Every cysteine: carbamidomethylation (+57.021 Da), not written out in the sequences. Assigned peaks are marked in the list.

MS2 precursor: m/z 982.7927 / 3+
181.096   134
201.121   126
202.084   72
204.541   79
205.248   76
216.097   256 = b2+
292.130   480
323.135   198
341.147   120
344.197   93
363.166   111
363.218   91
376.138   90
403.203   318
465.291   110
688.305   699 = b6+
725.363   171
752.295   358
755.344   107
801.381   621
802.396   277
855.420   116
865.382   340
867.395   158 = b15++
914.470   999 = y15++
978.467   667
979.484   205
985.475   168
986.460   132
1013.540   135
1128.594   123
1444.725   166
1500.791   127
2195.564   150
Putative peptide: NTLPDM[Oxidation]NTSEMEKIITQVFEM[Oxidation]DISK [toss-up, 45%]; or NTLPDM[Oxidation]NTSEM[Oxidation]EKIITQVFEMDISK [long shot, 5%]; or NTLPDMNTSEM[Oxidation]EKIITQVFEM[Oxidation]DISK [long shot, 5%]
The peaks do not settle the modification site.
Measured neutral mass: 2945.356 Da

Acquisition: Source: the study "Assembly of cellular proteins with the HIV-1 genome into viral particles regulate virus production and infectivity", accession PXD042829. Origin (species): Homo sapiens. Recorded for this sample: strain: SupT1; material: Flag immunoprecipitate from cell lysate. enzyme=trypsin. Instrument: Q Exactive. Multiply charged fragments may be listed at their singly charged m/z, since the data were charge-deconvoluted.